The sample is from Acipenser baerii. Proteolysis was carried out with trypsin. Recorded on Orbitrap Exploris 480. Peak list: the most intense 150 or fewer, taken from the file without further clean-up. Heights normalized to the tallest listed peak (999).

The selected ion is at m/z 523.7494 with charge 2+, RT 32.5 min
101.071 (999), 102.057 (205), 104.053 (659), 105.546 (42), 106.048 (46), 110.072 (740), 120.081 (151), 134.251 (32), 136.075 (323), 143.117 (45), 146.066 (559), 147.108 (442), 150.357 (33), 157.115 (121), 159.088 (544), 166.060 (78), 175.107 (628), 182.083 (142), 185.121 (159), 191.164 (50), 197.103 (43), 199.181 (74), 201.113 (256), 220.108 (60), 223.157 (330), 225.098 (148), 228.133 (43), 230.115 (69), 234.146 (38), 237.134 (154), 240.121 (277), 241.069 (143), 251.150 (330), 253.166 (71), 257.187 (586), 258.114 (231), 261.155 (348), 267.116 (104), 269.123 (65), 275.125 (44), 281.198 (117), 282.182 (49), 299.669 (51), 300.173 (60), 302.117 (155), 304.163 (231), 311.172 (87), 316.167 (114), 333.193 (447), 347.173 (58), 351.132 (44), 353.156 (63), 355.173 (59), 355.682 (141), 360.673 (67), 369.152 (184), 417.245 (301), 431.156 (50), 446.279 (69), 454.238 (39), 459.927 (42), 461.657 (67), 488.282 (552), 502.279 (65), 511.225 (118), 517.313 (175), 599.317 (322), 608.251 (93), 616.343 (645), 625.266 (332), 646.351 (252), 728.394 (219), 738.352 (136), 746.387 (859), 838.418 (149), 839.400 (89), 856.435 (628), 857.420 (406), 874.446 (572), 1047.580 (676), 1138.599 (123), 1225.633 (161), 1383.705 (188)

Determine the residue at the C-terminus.
The residue is arginine (R).

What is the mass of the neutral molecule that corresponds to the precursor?
M = (m/z − 1.00728) × 2 = 1045.484 Da.

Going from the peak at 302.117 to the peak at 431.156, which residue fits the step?
Subtraction gives 129.039, which matches the residue mass of glutamate (E) (129.043).

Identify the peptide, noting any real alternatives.
[+42.0106]-MQEQALER - 99%

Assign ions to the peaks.
m/z 101.071: imm. Q
m/z 104.053: imm. M
m/z 146.066: a(1)
m/z 299.669: y(5)-H2O++
m/z 302.117: b(2)
m/z 304.163: y(2)
m/z 417.245: y(3)
m/z 431.156: b(3)
m/z 488.282: y(4)
m/z 599.317: y(5)-NH3
m/z 616.343: y(5)

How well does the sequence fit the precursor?
Theoretical m/z 523.7504; mass error -1.9 ppm.